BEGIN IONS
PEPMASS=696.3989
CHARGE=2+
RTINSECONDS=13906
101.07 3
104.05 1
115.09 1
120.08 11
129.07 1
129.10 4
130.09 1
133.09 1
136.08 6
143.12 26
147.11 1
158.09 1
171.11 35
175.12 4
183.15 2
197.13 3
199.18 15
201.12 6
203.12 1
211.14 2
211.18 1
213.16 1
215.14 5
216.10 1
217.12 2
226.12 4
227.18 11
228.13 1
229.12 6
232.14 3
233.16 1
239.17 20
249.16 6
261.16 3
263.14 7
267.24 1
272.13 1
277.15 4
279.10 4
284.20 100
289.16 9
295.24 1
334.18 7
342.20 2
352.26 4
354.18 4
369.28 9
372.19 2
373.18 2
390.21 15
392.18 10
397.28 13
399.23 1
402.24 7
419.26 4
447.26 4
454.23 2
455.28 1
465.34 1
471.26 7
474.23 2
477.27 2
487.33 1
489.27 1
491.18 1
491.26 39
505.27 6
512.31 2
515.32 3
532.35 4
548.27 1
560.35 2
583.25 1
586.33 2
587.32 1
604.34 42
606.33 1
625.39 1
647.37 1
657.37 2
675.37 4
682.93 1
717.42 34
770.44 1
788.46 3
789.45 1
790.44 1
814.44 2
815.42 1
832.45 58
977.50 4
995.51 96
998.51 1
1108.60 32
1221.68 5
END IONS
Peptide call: GLLLYDILTTGGR
Chance of being right: 0.99
Modifications: none; Formula: C63H106N16O19; Monoisotopic mass: 1390.7820 Da; Source protein: Leucine-rich repeat serine/threonine-protein kinase 2 (LRRK2, Q5S007); Protein positions: 2060-2072; Organism: Homo sapiens; Measured neutral mass: 1390.783 Da; Order not shown by the fragments: G1-L2
Fragment annotation:
136.08: immonium Y
143.12: a2
158.09: y1-NH3
171.11: b2
175.12: y1
197.13: internal LT-H2O
199.18: internal LL-CO
201.12: internal DI-CO
215.14: internal LT
216.10: internal TGG
227.18: internal LL
229.12: internal DI
232.14: y2
249.16: internal LY-CO
272.13: y3-NH3
277.15: internal LY
279.10: internal YD
284.20: b3
289.16: y3
342.20: internal DIL
369.28: a4
373.18: y4-NH3
390.21: y4
392.18: internal LYD
397.28: b4
474.23: y5-NH3
491.26: y5
505.27: internal LLYD
532.35: a5
560.35: b5
586.33: y6-H2O
604.34: y6
647.37: a6
657.37: b6-H2O
675.37: b6
717.42: y7
788.46: b7
814.44: y8-H2O
815.42: y8-NH3
832.45: y8
977.50: y9-H2O
995.51: y9
1108.60: y10
1221.68: y11

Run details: The sample originates from Homo sapiens. The sample: material: peripheral blood mononuclear cell nuclear extract; treatment: none (nuclear proteome); extract: nuclear extract, FASP digest; method: label-free, SAX fractionation; fraction: SAX pH 6. For these spectra the fragmentation method was HCD.